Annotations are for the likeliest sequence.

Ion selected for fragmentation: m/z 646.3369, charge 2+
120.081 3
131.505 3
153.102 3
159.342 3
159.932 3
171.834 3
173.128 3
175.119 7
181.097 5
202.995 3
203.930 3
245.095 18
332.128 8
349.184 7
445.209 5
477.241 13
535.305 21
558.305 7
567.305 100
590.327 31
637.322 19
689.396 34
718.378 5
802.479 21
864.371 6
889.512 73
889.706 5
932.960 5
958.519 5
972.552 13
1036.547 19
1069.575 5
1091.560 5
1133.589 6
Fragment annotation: y1 (175.119), int(PM[+15.9949]) (245.095), int(SPM[+15.9949]) (332.128), y3 (349.184), int(PM[+15.9949]SL) (445.209), y4 (477.241), y10-CH4SO++ (535.305), y10++ (567.305), y5 (590.327), y6 (689.396), y7 (802.479), y8 (889.512), y9-CH4SO (972.552), y9 (1036.547), y10 (1133.589)
Best hit: ASPM[+15.9949]SLVLQSSR
Probability correct: 99%
Molecular formula: C53H94N16O19S; Precursor mass error: -0.7 ppm; Backbone bonds with an ion: 9 of 11; Taxon: Toxoplasma gondii; Observed mass: 1290.659 Da

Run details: In terms of species, the sample is from Toxoplasma gondii ME49. Sample details: strain: ME49; extract: in-gel tryptic digest. Proteolysis: trypsin. Mass spectrometer: Orbitrap Eclipse.